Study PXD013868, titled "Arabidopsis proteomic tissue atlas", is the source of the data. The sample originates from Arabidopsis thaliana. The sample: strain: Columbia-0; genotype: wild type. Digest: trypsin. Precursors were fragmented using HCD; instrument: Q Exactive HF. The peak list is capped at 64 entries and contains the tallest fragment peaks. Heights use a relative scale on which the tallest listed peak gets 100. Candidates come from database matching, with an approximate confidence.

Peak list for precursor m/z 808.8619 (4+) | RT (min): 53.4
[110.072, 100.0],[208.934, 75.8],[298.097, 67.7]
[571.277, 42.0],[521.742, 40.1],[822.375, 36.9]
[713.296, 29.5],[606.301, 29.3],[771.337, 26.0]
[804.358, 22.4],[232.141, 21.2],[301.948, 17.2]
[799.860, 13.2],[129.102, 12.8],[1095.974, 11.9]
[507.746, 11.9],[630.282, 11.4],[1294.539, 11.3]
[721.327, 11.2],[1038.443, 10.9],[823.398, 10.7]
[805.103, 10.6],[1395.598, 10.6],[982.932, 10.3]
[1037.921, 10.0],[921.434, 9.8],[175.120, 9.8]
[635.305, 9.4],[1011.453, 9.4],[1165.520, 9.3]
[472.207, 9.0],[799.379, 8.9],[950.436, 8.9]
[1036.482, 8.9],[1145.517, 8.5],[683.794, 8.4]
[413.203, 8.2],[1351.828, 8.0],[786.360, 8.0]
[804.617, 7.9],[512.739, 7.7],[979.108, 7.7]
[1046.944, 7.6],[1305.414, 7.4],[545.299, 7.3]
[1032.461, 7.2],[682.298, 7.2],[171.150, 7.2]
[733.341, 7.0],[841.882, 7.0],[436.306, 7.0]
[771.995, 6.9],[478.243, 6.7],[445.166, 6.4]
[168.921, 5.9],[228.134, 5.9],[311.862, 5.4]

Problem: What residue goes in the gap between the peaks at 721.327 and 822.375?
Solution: Subtraction gives 101.048, which matches the residue mass of threonine (T) (101.048).

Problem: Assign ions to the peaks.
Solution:
  175.120 y1
  232.141 y2
  478.243 y4
  606.301 y5
  721.327 y6
  822.375 y7
  921.434 y8
  1036.482 y9
  1165.520 y10
  1294.539 y11
  1395.598 y12
  1095.974 y19(2+)
  1145.517 y20(2+)
  979.108 y26(3+)
  1032.461 y27(3+)
  298.097 b2
  445.166 b3
  630.282 b5
  472.207 b8(2+)
  521.742 b9(2+)
  571.277 b10(2+)
  635.305 b11(2+)
  786.360 b14(2+)
  771.337 b20(3+)
  804.358 b21(3+)
  1037.921 y18-17(2+)
  512.739 b9-18(2+)
  841.882 b15-18(2+)
  804.617 prec-17(4+)
  228.134 VQ internal
  413.203 PSEV internal
  110.072 imm. H

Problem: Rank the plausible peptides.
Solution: {"HC(cam)FGKPSEVVQSNTEHTEEDVTDQM(ox)VGR": "secure, 99%"}

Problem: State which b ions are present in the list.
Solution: b2, b3, b5, b8, b9, b10, b11, b14, b20 and b21.

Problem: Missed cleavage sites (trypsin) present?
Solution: No missed cleavages.

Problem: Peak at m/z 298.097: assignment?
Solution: m/z 298.097 corresponds to b2, i.e. the first 2 residues (HC), charge 1+.

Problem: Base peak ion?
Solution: Assignment for m/z 110.072: imm. H, i.e. the immonium ion of histidine.